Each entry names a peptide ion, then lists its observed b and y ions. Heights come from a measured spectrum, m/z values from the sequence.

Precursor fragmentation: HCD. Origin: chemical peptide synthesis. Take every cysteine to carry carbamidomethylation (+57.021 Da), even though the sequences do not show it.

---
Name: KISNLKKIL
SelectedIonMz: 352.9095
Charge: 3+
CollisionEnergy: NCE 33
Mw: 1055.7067
m_z: [132.102, 242.186, 245.186, 329.218, 342.724, 364.755, 373.281, 408.271, 443.261, 464.813, 501.376, 556.345, 614.460, 684.440, 815.535]
height: [100, 69, 15, 8, 8, 15, 46, 62, 15, 23, 62, 15, 15, 100, 38]
label: ["y1", "b2", "y2", "b3", "b6^2", "y6^2", "y3", "y7^2", "b4", "y8^2", "y4", "b5", "y5", "b6", "y7"]

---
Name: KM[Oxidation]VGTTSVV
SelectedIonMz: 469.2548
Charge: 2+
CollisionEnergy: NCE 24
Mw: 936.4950
m_z: [118.086, 217.155, 276.138, 304.187, 361.181, 375.206, 405.234, 410.715, 533.275, 634.323, 662.372, 721.355, 820.423]
height: [46, 20, 1, 2, 10, 4, 1, 7, 5, 11, 1, 100, 94]
label: ["y1", "y2", "b2", "y3", "b7^2", "b3", "y4", "b8^2", "b5", "b6", "y7", "b7", "b8"]

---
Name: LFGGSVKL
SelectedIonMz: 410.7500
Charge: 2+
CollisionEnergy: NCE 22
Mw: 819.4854
m_z: [132.102, 260.197, 261.160, 345.203, 354.208, 359.265, 503.319, 560.340, 689.398, 707.409]
height: [3, 4, 30, 1, 5, 1, 3, 100, 3, 33]
label: ["y1", "y2", "b2", "b7^2", "y7^2", "y3", "y5", "y6", "b7", "y7"]

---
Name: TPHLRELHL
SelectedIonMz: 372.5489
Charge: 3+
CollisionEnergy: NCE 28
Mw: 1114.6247
m_z: [132.102, 199.108, 269.161, 334.198, 336.167, 367.701, 382.245, 390.740, 424.243, 459.269, 492.772, 507.796, 511.287, 667.389, 780.473, 847.478, 917.532]
height: [19, 11, 12, 6, 2, 1, 4, 24, 2, 100, 4, 56, 1, 10, 15, 7, 5]
label: ["y1", "b2", "y2", "y5^2", "b3", "b6^2", "y3", "y6^2", "b7^2", "y7^2", "b8^2", "y8^2", "y4", "y5", "y6", "b7", "y7"]